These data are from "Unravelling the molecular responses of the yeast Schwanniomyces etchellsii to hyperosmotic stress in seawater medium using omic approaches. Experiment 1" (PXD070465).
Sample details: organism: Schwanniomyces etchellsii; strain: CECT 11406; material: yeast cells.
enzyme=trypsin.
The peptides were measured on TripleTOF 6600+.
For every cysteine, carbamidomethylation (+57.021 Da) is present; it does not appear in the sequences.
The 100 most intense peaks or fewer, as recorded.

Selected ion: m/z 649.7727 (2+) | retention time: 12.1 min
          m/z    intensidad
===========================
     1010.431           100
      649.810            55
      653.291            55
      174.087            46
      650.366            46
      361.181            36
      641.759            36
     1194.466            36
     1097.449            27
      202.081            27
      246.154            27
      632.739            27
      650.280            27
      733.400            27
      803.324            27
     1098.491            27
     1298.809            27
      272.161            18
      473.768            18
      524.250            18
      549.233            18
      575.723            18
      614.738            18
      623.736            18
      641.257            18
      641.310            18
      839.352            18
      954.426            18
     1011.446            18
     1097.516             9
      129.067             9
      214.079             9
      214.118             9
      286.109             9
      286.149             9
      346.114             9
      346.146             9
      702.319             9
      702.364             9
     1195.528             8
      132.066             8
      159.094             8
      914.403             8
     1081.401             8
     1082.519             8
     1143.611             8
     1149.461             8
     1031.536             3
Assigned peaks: y2+ +AR 246.154, y3+ +D 361.181, y4+ +Y 524.250, y5+ +E 653.291, y6+ +W 839.352, y8+ +GN 1010.431, y9+ +S 1097.449, y9++ 549.233, b2+ +NS 202.081, a2+ 174.087, prec-NH3++ 641.257, W immonium 159.094
Candidate sequences: {"NSSGNWEYDAR": "confident"}
Mass error: -1.2 ppm; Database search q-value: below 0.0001; Order not shown by the fragments: N1-S2, G4-N5, A10-R11